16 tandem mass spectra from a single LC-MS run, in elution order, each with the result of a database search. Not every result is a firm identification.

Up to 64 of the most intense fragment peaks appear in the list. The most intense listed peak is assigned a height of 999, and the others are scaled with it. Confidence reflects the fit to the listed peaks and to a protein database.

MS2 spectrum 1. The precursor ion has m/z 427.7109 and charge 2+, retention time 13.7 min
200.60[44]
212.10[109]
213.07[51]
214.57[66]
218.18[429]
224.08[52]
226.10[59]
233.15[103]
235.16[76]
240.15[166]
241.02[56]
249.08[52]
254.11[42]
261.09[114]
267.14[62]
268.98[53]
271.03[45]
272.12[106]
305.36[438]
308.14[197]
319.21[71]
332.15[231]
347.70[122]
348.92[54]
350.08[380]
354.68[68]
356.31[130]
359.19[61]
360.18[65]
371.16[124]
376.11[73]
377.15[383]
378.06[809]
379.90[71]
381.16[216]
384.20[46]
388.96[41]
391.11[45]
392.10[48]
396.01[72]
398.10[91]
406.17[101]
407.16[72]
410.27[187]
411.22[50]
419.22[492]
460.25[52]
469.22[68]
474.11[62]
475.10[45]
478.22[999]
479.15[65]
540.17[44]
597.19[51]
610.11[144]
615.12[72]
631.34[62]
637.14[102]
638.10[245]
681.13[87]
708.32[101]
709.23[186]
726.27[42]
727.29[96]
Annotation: 218.18 -> y(2) +AK, 381.16 -> y(3) +Y, 478.22 -> y(4) +P, 308.14 -> y(5)^2 +H, 726.27 -> y(6) +E[Dehydrated], 240.15 -> b(2) +QE[Dehydrated], 377.15 -> b(3) +H, 637.14 -> b(5) +PY, 708.32 -> b(6) +A, 359.19 -> b(3)-18, 360.18 -> b(3)-17, 212.10 -> a(2), 479.15 -> y(4) M+1
Rank 1: QE[Dehydrated]HPYAK, fairly confident
PTMs: dehydration on E2
Error: -1.2 ppm
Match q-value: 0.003
Stretches of unproven order: none

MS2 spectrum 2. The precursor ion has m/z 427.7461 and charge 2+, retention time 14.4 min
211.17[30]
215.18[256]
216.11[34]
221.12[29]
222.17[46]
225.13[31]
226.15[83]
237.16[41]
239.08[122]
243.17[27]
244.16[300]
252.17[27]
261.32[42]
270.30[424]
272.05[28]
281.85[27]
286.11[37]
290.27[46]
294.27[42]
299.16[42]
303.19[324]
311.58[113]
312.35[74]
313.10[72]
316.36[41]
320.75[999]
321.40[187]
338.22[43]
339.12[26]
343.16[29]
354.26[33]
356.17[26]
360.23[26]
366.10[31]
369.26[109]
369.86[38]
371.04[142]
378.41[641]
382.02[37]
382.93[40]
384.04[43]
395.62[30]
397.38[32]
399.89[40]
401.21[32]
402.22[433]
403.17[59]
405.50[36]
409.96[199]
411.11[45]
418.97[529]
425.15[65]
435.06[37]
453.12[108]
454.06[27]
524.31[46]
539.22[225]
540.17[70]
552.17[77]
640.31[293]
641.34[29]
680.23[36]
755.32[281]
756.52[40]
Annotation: 303.19 -> y(2) +KR, 402.22 -> y(3) +V, 539.22 -> y(4) +H, 270.30 -> y(4)^2, 640.31 -> y(5) +T, 320.75 -> y(5)^2, 755.32 -> y(6) +D, 378.41 -> y(6)^2, 215.18 -> b(2) +VD, 453.12 -> b(4) +TH, 552.17 -> b(5) +V, 680.23 -> b(6) +K, 286.11 -> y(2)-17, 311.58 -> y(5)-18^2, 369.26 -> y(6)-18^2, 435.06 -> b(4)-18, 418.97 -> p-18^2, 403.17 -> y(3) M+1, 454.06 -> b(4) M+1, 540.17 -> y(4) M+1, 641.34 -> y(5) M+1, 756.52 -> y(6) M+1
Rank 1: VDTHVKR, confident
PTMs: none
Error: +0.8 ppm
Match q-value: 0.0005
Stretches of unproven order: none

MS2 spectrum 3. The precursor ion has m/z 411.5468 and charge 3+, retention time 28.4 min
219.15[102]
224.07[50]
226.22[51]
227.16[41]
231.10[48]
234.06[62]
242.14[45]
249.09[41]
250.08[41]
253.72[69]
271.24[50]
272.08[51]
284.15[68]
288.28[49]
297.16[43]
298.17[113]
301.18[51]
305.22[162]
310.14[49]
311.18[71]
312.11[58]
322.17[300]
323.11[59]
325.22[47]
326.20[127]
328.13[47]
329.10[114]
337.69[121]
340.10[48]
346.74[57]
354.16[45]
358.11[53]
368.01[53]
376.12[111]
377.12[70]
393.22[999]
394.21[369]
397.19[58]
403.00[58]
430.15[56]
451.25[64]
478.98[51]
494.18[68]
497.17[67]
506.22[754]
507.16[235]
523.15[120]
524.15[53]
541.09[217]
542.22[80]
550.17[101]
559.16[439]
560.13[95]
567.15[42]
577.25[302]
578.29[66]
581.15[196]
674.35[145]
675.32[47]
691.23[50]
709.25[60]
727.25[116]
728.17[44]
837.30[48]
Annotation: 322.17 -> y(2) +FR, 393.22 -> y(3) +A, 506.22 -> y(4) +I, 577.25 -> y(5) +A, 674.35 -> y(6) +P, 337.69 -> y(6)^2, 494.18 -> y(9)^2 +T[Dehydrated]TE, 329.10 -> b(4), 430.15 -> b(5) +T, 559.16 -> b(6) +E, 727.25 -> b(8) +PA, 376.12 -> y(3)-17, 709.25 -> b(8)-18, 394.21 -> y(3) M+1, 507.16 -> y(4) M+1, 560.13 -> b(6) M+1, 578.29 -> y(5) M+1, 675.32 -> y(6) M+1, 728.17 -> b(8) M+1
Rank 1: SGTT[Dehydrated]TEPAIAFR, tentative or SGT[Dehydrated]TTEPAIAFR, doubtful or S[Dehydrated]GTTTEPAIAFR, doubtful or SGTTT[Dehydrated]EPAIAFR, doubtful

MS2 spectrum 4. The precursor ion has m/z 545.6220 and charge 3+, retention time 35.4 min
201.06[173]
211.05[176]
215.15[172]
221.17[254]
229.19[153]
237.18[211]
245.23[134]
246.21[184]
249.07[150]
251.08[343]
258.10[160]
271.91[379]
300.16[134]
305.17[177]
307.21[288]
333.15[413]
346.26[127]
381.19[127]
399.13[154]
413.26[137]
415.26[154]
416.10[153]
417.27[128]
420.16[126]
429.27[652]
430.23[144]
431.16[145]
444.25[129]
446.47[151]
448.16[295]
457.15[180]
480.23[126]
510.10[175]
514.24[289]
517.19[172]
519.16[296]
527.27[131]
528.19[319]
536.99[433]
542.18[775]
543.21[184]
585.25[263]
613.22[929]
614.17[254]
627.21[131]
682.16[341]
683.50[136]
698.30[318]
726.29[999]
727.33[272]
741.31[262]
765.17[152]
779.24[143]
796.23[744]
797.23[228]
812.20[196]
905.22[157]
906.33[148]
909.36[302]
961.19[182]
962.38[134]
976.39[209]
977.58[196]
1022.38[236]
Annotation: 333.15 -> y(3) +GEK, 448.16 -> y(4) +D, 519.16 -> y(5) +A, 682.16 -> y(6) +Y, 796.23 -> y(7) +N, 909.36 -> y(8) +I, 1022.38 -> y(9) +L, 215.15 -> b(4)^2, 542.18 -> b(5) +I, 271.91 -> b(5)^2, 613.22 -> b(6) +A, 307.21 -> b(6)^2, 726.29 -> b(7) +L, 420.16 -> b(8)^2 +I, 779.24 -> y(7)-17, 514.24 -> a(5), 585.25 -> a(6) or b(11)-18^2, 543.21 -> b(5) M+1, 614.17 -> b(6) M+1, 727.33 -> b(7) M+1, 797.23 -> y(7) M+1
Rank 1: RSANIALINYADGEK, confident
PTMs: none
Error: +1.1 ppm
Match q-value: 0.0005
Stretches of unproven order: R1-N4, G13-K15

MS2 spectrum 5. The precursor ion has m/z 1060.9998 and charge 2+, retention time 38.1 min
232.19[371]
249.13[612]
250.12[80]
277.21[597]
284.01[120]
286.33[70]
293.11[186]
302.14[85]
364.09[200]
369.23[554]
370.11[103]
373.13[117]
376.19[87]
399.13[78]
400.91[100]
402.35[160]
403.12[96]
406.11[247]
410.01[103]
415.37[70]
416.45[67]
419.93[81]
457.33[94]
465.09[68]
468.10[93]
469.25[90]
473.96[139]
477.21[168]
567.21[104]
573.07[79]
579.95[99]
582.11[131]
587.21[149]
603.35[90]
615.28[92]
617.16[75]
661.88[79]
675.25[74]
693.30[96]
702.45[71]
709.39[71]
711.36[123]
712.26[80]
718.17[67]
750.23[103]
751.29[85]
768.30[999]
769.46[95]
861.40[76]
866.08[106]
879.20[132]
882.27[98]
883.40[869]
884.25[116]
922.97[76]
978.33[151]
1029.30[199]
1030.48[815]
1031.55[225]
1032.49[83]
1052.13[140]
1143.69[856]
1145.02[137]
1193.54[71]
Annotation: 232.19 -> y(2) +GR, 369.23 -> y(3) +H, 468.10 -> y(4) +V, 582.11 -> y(5) +N, 711.36 -> y(6) +E, 768.30 -> y(7) +G, 883.40 -> y(8) +N[Deamidated], 1030.48 -> y(9) +F, 1143.69 -> y(10) +L, 922.97 -> y(17)^2, 277.21 -> b(2) +LY, 406.11 -> b(3) +E, 477.21 -> b(4) +A, 693.30 -> b(6) +TD, 750.23 -> b(7) +G, 879.20 -> b(8) +E, 978.33 -> b(9) +V, 675.25 -> b(6)-18, 861.40 -> b(8)-18, 249.13 -> a(2), 1052.13 -> p-18^2, 370.11 -> y(3) M+1, 769.46 -> y(7) M+1, 884.25 -> y(8) M+1, 1031.55 -> y(9) M+1
Rank 1: LYEATDGEVLFN[Deamidated]GENVHGR, fairly confident
PTMs: deamidation on N12
Error: +1.9 ppm
Stretches of unproven order: L1-Y2, T5-D6, G18-R19

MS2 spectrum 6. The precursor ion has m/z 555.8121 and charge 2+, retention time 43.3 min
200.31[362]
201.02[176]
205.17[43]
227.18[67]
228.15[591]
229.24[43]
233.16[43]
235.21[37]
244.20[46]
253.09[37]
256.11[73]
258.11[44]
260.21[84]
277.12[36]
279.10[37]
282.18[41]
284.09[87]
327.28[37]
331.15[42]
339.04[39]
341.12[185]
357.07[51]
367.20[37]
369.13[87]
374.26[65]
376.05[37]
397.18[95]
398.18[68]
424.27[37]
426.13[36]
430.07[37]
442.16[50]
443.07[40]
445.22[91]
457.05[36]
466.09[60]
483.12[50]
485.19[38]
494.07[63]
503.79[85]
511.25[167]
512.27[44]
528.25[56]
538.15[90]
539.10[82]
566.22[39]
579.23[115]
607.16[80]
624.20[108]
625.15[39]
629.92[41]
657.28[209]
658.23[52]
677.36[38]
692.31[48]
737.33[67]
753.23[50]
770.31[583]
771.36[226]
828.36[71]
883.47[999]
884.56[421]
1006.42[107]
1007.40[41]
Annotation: 260.21 -> y(2) +LK, 374.26 -> y(3) +N, 445.22 -> y(4) +A, 657.28 -> y(6) +D[Dehydrated]D, 770.31 -> y(7) +L, 883.47 -> y(8) +I, 228.15 -> b(2) +NI, 341.12 -> b(3) +I, 737.33 -> b(7), 658.23 -> y(6) M+1, 771.36 -> y(7) M+1, 884.56 -> y(8) M+1
Rank 1: NIILD[Dehydrated]DANLK, tentative or NIILDD[Dehydrated]ANLK, tentative

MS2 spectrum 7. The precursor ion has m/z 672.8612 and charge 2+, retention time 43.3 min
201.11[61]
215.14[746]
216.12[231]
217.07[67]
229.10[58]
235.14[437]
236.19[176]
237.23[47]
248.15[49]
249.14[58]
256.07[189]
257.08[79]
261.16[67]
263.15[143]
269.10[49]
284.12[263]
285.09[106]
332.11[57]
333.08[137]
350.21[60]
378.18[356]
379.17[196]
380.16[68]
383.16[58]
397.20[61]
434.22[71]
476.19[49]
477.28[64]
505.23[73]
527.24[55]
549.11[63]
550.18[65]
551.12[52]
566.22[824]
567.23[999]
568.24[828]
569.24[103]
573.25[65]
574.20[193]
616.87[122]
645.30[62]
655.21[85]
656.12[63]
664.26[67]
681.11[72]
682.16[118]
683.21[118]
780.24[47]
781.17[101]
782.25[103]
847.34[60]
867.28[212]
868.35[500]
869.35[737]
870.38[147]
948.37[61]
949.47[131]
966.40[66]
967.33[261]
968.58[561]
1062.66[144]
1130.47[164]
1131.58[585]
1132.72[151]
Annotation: 248.15 -> y(2) +TK, 434.22 -> y(4) +GE, 505.23 -> y(5) +A, 847.34 -> y(9), 948.37 -> y(10) +T, 284.12 -> b(2) +PW, 397.20 -> b(3) +L, 968.58 -> b(10), 256.07 -> a(2)
Rank 1: PWLTASALAGETK, leaning

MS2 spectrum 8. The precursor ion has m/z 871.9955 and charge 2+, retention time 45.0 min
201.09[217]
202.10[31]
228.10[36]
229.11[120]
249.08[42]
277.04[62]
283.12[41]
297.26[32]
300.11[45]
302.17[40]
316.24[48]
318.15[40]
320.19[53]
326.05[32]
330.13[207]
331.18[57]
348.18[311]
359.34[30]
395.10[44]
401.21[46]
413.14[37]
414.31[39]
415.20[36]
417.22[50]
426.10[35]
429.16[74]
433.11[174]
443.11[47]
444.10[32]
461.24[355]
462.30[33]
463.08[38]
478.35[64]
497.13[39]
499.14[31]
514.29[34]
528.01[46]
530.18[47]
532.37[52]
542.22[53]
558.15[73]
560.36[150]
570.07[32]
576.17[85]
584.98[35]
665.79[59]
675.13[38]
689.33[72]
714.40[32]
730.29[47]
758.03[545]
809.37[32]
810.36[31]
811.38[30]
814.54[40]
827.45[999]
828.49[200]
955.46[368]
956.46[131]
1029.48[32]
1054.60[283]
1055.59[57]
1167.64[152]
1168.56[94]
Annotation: 331.18 -> y(3) +GVR, 730.29 -> y(7), 827.45 -> y(8) +P, 414.31 -> y(8)^2, 955.46 -> y(9) +K, 478.35 -> y(9)^2, 1054.60 -> y(10) +V, 1167.64 -> y(11) +L, 758.03 -> y(14)^2 +PSY, 814.54 -> y(15)^2 +I, 229.11 -> b(2) +DI, 326.05 -> b(3) +P, 413.14 -> b(4) +S, 576.17 -> b(5) +Y, 689.33 -> b(6) +L, 809.37 -> y(8)-18, 395.10 -> b(4)-18, 558.15 -> b(5)-18, 201.09 -> a(2), 828.49 -> y(8) M+1, 956.46 -> y(9) M+1, 1055.59 -> y(10) M+1, 1168.56 -> y(11) M+1
Rank 1: DIPSYLVKPGQTIGVR, confident
PTMs: none
Error: +2.2 ppm
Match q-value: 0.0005
Stretches of unproven order: G10-I13, G14-R16

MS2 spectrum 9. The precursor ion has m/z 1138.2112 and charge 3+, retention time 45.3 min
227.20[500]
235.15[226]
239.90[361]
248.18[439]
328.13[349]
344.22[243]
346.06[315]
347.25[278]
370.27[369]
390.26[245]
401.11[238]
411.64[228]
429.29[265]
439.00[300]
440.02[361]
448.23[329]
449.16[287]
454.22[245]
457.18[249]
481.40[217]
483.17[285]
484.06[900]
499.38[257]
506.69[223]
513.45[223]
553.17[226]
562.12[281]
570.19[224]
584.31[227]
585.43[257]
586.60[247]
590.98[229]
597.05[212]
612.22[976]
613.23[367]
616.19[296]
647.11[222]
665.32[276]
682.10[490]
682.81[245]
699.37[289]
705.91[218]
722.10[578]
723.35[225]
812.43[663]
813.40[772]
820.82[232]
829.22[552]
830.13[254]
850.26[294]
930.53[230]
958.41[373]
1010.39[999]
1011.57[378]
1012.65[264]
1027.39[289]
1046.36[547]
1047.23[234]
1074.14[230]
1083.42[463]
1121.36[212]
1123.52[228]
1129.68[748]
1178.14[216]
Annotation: 248.18 -> y(2) +TK, 448.23 -> y(4) +TV, 562.12 -> y(5) +N, 722.10 -> y(6) +C[Carbamidomethyl], 850.26 -> y(7) +Q, 1010.39 -> y(8) +C[Carbamidomethyl], 1123.52 -> y(9) +I, 370.27 -> b(3) +KQI, 483.17 -> b(4) +I, 612.22 -> b(5) +E, 1083.42 -> b(10), 590.98 -> b(11)^2 +P, 829.22 -> b(15)^2, 584.31 -> a(5), 613.23 -> b(5) M+1, 1011.57 -> y(8) M+1
Rank 1: KQIIEPETSGPLFESMPSSETIC[Carbamidomethyl]QC[Carbamidomethyl]NTVTK isolated at M+1, confident
PTMs: carbamidomethylation on C23 and carbamidomethylation on C25
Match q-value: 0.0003
Stretches of unproven order: K1-I3, P6-G10, L12-S15, M16-T21, T27-V28, T29-K30

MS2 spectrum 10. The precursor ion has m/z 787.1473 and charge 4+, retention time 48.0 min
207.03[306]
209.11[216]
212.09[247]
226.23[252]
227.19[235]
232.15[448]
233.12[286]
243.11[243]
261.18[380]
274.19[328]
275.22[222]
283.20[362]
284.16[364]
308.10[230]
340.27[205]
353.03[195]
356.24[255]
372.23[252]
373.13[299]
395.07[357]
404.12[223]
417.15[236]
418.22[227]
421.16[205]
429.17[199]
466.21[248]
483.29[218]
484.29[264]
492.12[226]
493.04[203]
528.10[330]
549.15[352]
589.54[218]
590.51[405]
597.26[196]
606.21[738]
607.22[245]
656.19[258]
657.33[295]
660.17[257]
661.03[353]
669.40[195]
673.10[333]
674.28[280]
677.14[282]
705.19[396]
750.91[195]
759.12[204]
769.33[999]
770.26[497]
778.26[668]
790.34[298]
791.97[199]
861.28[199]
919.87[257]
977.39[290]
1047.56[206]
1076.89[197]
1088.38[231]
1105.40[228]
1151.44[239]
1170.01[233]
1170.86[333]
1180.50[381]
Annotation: 549.15 -> y(5), 677.14 -> y(6) +Q, 790.34 -> y(7) +I, 861.28 -> y(8) +A, 778.26 -> y(14)^2, 1170.01 -> y(21)^2, 209.11 -> b(2) +HA, 308.10 -> b(3) +V, 421.16 -> b(4) +I, 492.12 -> b(5) +A, 606.21 -> b(6) +N, 705.19 -> b(7) +V, 353.03 -> b(7)^2, 977.39 -> b(10) +TGN, 660.17 -> y(6)-17, 404.12 -> b(8)^2 or b(4)-17, 607.22 -> b(6) M+1
Rank 1: HAVIANVTGNNQEQLEHTIVDAIQSGEEK isolated at M+1, fairly confident
PTMs: none
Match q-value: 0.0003
Stretches of unproven order: H1-A2, G9-N10, N11-L15, E16-D21, S25-K29

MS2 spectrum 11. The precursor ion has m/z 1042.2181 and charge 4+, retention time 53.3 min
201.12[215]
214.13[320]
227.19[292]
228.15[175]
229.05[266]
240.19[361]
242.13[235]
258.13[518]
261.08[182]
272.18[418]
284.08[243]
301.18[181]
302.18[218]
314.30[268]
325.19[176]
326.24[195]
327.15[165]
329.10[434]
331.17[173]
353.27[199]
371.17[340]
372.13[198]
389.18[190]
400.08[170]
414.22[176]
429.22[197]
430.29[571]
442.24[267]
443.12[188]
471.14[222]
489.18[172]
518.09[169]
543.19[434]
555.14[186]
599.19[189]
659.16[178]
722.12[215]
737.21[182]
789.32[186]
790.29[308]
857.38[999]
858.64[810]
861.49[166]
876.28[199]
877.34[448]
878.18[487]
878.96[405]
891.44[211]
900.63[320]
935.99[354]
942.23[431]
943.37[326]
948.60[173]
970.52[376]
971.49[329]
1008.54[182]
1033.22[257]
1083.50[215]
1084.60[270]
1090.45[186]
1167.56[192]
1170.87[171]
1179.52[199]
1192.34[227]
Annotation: 261.08 -> y(2) +NK, 389.18 -> y(3) +Q, 325.19 -> y(5)^2 +M[Oxidation]L, 876.28 -> y(7) +LN, 302.18 -> b(3) +TAE, 430.29 -> b(4) +Q, 543.19 -> b(5) +I, 371.17 -> y(3)-18, 284.08 -> b(3)-18
Rank 1: TAEQILAEQC[Carbamidomethyl]AVYDESPEDHKDWYYDMLNM[Oxidation]LQNK isolated at M+2, doubtful or TAEQILAEQC[Carbamidomethyl]AVYDESPEDHKDWYYDM[Oxidation]LNMLQNK isolated at M+2, doubtful or TAEQILAEQC[Carbamidomethyl]AVYDESPEDHKDWYYDMLN[Deamidated]M[Oxidation]LQNK isolated at M+1, doubtful

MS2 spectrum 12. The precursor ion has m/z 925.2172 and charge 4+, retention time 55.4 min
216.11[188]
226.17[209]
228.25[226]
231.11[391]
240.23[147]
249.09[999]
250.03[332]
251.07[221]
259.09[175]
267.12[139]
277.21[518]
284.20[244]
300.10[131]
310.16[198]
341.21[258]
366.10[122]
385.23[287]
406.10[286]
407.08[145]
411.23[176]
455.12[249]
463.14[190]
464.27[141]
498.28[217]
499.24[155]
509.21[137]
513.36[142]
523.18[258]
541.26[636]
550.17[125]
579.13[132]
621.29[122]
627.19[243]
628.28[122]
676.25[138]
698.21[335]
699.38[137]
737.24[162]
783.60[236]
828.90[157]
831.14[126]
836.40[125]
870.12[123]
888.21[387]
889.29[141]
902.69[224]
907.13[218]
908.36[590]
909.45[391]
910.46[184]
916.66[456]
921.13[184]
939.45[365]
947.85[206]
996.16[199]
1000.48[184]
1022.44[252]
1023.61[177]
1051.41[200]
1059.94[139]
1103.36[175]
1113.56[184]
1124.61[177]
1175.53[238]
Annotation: 310.16 -> y(2) +YK, 676.25 -> y(6), 888.21 -> y(8) +PD, 947.85 -> y(17)^2, 1113.56 -> y(20)^2 +NAF, 228.25 -> b(2) +NL, 341.21 -> b(3) +L, 828.90 -> b(15)^2, 902.69 -> b(16)^2 +F, 889.29 -> y(8) M+1
Rank 1: NLLEHDIVVGMIHNAFVSSC[Carbamidomethyl]SEVEKPDGPVLYK isolated at M+1, tentative

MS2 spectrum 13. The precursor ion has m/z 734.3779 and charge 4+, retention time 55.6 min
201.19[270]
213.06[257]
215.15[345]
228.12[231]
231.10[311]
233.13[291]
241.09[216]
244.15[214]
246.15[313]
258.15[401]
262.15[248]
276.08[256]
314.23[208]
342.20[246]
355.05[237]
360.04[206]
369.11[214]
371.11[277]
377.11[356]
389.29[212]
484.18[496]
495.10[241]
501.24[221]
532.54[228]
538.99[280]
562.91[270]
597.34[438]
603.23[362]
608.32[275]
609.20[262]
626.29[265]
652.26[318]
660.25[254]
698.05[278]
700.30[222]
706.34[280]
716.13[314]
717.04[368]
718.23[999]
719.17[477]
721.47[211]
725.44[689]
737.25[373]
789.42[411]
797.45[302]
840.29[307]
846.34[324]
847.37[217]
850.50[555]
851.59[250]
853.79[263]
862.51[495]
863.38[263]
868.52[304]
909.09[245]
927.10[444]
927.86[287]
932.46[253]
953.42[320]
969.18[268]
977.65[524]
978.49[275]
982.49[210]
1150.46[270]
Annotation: 246.15 -> y(2) +VK, 377.11 -> y(3) +M, 718.23 -> y(6) +PED, 846.34 -> y(7) +K, 538.99 -> y(9)^2 +MV, 660.25 -> y(11)^2 +NE, 862.51 -> y(14)^2 +EQF, 927.10 -> y(15)^2 +E, 977.65 -> y(16)^2 +T, 652.26 -> y(16)^3, 626.29 -> b(6), 868.52 -> b(8) +EL, 228.12 -> y(2)-18, 700.30 -> y(6)-18, 608.32 -> b(6)-18, 603.23 -> y(10)^2 or y(5)-18, 719.17 -> y(6) M+1, 847.37 -> y(7) M+1
Rank 1: EAALKLELLTEEQFNEMVKPEDMVK, confident
PTMs: none
Error: +2.0 ppm
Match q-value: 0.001
Stretches of unproven order: E1-L6, E7-L8, E12-F14, N15-E16, M17-V18, P20-D22, V24-K25

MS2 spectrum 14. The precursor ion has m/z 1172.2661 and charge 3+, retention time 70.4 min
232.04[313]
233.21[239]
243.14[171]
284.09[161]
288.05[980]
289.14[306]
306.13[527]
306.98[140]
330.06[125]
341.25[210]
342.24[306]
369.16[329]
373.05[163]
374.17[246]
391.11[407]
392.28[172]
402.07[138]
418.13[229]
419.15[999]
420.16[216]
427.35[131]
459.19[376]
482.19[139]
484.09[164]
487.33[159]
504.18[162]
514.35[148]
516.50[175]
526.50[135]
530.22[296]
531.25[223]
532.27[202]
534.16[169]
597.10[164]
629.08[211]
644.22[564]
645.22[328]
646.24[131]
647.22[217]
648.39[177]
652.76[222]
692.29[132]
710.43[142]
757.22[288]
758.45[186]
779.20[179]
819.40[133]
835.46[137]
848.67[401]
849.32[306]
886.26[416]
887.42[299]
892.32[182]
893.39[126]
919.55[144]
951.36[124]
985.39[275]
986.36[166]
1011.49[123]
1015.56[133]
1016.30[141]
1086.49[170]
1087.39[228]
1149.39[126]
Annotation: 692.29 -> y(6), 779.20 -> y(7) +S, 892.32 -> y(8) +L, 369.16 -> b(6)^2, 849.32 -> b(7) +I, 893.39 -> y(8) M+1
Rank 1: KLTQHQIDLINLEEAEQQFETLLSSIDSDR isolated at M+1, tentative

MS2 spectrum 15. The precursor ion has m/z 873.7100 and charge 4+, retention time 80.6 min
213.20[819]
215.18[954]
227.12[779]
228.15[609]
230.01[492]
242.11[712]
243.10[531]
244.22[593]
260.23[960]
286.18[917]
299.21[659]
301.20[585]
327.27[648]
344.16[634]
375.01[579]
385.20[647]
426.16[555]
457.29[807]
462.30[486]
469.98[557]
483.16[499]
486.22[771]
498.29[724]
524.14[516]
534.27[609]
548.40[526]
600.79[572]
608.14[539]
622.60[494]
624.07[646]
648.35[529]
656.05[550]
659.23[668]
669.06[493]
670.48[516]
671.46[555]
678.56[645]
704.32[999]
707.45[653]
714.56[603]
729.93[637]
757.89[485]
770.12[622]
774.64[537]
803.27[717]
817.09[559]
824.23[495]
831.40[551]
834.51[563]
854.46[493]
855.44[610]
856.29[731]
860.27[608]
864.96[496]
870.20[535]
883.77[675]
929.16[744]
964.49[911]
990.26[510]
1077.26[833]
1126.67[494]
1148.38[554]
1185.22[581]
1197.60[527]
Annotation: 608.14 -> y(6), 707.45 -> y(7) +V, 854.46 -> y(8) +F, 670.48 -> b(6), 1197.60 -> b(13), 1148.38 -> y(23)^2 or b(24)^2
Rank 1: LPVVNFAAGGVATPADAALMMQLGADGVFVGSGIFK, doubtful or TIFAFLTGLMM[Oxidation]FGTITAASASPDSKNQTAKKPK isolated at M+2, doubtful or TIFAFLTGLM[Oxidation]MFGTITAASASPDSKNQTAKKPK isolated at M+2, doubtful

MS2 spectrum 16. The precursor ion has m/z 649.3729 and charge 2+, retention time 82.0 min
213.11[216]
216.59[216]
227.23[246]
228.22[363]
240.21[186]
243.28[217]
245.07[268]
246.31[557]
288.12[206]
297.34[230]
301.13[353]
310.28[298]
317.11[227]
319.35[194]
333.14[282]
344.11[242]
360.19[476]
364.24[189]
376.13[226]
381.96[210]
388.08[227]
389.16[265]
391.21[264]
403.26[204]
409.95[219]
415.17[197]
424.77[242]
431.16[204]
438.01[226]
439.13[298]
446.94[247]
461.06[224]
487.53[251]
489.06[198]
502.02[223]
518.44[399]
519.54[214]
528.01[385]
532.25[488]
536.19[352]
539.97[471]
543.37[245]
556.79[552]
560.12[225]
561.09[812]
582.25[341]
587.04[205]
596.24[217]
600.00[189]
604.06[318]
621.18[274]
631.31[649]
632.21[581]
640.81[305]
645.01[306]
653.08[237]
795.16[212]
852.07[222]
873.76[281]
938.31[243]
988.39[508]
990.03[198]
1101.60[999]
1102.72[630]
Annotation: 246.31 -> y(2) +VK, 333.14 -> y(3) +S, 461.06 -> y(4) +Q, 532.25 -> y(5) +A, 988.39 -> y(9), 1101.60 -> y(10) +L, 310.28 -> b(3) +PVL, 539.97 -> b(5) +DD, 228.22 -> y(2)-18, 1102.72 -> y(10) M+1
Rank 1: PVLDDIIAQSVK, confident
PTMs: none
Error: +1.8 ppm
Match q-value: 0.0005
Stretches of unproven order: P1-V2, V11-K12

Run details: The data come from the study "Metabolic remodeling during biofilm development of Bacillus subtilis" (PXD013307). Sampled organism(s): Bacillus subtilis subsp. subtilis NCIB 3610 = ATCC 6051 = DSM 10. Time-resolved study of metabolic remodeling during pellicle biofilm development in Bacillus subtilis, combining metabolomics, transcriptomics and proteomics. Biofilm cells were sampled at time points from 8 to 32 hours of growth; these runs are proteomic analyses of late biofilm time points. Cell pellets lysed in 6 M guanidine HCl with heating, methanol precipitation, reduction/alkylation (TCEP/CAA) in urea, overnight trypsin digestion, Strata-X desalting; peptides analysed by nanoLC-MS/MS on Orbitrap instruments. Recorded for this sample: strain: NCIB 3610; material: pellicle biofilm cells; time: 32 h. Digested with trypsin. Ions fragmented via HCD. Low-resolution MS/MS; allow 0.5 m/z on fragment masses.